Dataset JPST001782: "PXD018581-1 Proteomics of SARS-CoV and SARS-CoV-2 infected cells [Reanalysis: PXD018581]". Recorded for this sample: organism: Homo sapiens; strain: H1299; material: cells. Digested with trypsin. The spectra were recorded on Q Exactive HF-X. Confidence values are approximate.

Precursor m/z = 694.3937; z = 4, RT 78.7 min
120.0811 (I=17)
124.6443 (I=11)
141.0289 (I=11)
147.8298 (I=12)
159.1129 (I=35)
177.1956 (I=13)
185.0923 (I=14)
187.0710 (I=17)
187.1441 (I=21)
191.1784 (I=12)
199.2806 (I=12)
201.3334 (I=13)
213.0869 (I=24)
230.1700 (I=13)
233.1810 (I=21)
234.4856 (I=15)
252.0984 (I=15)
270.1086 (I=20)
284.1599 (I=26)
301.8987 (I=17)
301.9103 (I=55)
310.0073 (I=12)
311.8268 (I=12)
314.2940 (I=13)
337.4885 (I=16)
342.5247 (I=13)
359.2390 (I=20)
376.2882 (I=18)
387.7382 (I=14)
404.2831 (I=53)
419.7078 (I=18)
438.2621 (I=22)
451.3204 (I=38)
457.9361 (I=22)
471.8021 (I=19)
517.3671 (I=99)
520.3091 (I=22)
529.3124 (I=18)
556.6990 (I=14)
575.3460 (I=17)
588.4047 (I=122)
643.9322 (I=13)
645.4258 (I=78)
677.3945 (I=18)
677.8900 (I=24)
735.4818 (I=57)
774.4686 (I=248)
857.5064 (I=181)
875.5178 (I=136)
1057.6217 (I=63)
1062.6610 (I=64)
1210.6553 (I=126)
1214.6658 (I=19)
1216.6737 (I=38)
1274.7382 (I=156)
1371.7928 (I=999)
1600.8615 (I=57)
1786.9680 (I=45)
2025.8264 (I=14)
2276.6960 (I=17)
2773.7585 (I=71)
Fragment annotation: 451.32 (y(1)+ +K[TMTpro]); 735.48 (y(3)+ +RQ); 1062.66 (y(6)+ +VLD); 1274.74 (y(8)+ +PD); 1371.79 (y(9)+ +P); 457.94 (y(9)+++); 1600.86 (y(11)+ +ND); 1786.97 (y(13)+ +SV); 404.28 (b(1)+ +[TMTpro]-V); 517.37 (b(2)+ +L); 588.40 (b(3)+ +A); 645.43 (b(4)+ +G); 774.47 (b(5)+ +E); 875.52 (b(6)+ +T); 677.39 (y(9)-H2O++); 677.89 (y(9)-NH3++); 857.51 (b(6)-H2O+); 1057.62 (b(8)-H2O+); 376.29 (a(1)+); 185.09 (DP-CO internal); 187.07 (GE internal); 213.09 (DP internal)
Peptide: [TMTpro]-VLAGETLSVNDPPDVLDRQK[TMTpro]
Match confidence: 0.99
Runners-up: n/a
Elemental formula: C109[13C]14H206N28[15N]4O39
Monoisotopic mass: 2773.5471 Da
Precursor mass error: -0.5 ppm
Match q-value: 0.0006
Neutral mass: 2773.546 Da
Order taken from the database: S8-V9, N10-D11, P13-D14, V15-D17, R18-Q19